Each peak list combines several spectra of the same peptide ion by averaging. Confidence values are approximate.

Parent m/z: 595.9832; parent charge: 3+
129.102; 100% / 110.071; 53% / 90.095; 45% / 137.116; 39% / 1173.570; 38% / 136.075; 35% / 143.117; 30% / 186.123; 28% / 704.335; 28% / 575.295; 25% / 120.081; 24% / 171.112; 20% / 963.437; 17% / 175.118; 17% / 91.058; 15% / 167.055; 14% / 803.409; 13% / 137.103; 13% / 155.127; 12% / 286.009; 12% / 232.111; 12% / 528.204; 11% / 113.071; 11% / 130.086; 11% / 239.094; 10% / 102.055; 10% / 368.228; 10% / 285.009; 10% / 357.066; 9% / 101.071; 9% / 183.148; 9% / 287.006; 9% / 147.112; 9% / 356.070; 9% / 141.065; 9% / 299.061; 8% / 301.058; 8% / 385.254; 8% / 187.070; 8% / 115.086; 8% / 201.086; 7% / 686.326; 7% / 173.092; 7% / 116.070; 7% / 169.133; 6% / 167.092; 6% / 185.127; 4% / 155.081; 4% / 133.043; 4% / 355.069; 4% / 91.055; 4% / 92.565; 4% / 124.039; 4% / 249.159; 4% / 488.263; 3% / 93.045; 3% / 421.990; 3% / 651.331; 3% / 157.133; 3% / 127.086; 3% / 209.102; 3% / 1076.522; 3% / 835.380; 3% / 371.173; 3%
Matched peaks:
175.118 y1 +R
385.254 y3 +PL
488.263 y4 +C
575.295 y5 +S
704.335 y6 +E
803.409 y7 +V
963.437 y8 +C[+57.0215]
1076.522 y9 +I
1173.570 y10 +P
651.331 y11^2 +K
171.112 b2 +VA
368.228 y3-NH3
686.326 y6-H2O
143.117 a2
371.173 internal PIC[+57.0215]
102.055 imm. E
133.043 imm. C(cam)
Proposed sequence: VAEGKKPIC[+57.0215]VESCPLR
Probability correct: 99%
Formula: C76H132N22O23S2 | Calculated mass: 1784.9277 Da | Bond coverage: 11 of 15 | From protein: Anaerobic dimethyl sulfoxide reductase chain B (dmsB, P18776) | Protein's organism: Escherichia coli | Order taken from the database: V1-A2, E3-K5, P14-L15

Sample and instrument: Sample: Escherichia coli. Dissociation method: HCD.